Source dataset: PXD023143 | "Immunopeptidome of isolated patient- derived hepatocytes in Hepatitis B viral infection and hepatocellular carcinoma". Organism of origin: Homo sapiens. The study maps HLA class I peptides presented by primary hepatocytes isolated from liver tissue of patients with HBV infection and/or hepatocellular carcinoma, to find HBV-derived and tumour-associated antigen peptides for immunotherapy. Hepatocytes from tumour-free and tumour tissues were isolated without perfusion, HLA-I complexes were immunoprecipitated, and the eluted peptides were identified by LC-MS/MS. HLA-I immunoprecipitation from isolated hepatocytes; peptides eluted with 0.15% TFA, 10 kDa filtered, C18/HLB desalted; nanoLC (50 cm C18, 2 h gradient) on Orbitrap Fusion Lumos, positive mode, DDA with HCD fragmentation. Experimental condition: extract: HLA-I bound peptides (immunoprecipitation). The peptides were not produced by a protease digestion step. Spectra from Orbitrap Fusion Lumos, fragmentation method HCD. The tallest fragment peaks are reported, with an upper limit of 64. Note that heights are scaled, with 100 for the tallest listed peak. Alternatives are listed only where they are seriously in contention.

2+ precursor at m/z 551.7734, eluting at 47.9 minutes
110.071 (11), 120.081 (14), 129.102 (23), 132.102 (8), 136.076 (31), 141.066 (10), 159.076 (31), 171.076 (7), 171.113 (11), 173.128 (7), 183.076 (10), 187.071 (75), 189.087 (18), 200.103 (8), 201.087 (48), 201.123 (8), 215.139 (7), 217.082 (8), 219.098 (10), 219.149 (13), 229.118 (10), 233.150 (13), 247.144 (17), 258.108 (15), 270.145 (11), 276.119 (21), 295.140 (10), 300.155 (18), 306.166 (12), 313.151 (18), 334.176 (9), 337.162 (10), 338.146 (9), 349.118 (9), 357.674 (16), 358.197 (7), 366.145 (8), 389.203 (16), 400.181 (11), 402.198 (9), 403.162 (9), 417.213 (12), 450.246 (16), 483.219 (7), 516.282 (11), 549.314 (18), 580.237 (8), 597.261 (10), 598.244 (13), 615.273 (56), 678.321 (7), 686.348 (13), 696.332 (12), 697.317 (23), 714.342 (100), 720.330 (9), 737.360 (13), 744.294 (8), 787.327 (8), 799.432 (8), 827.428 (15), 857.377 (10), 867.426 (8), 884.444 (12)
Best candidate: PSQSTNVLGEA
Conf.: firm
Alternative assignments: none close
Molecular formula: C45H75N13O19
Monoisotopic mass: 1101.5302 Da
Mass error: +1.8 ppm
Protein: Immunoglobulin G-binding protein A (spa, P38507)
Order not shown by the fragments: P1-Q3, T5-N6, E10-A11
Matched peaks: 159.076 (internal-GE-CO), 171.076 (internal-ST-H2O), 171.113 (internal-LG), 187.071 (internal-GE), 189.087 (internal-ST), 201.087 (y2-H2O), 219.098 (y2), 258.108 (y3-H2O), 276.119 (y3), 295.140 (b3-H2O), 300.155 (internal-LGE), 313.151 (b3), 389.203 (y4), 400.181 (b4), 402.198 (internal-STNV), 483.219 (b5-H2O), 597.261 (b6-H2O), 598.244 (b6-NH3), 615.273 (b6), 686.348 (a7), 696.332 (b7-H2O), 697.317 (b7-NH3), 714.342 (b7), 799.432 (a8), 827.428 (b8), 867.426 (b9-NH3), 884.444 (b9)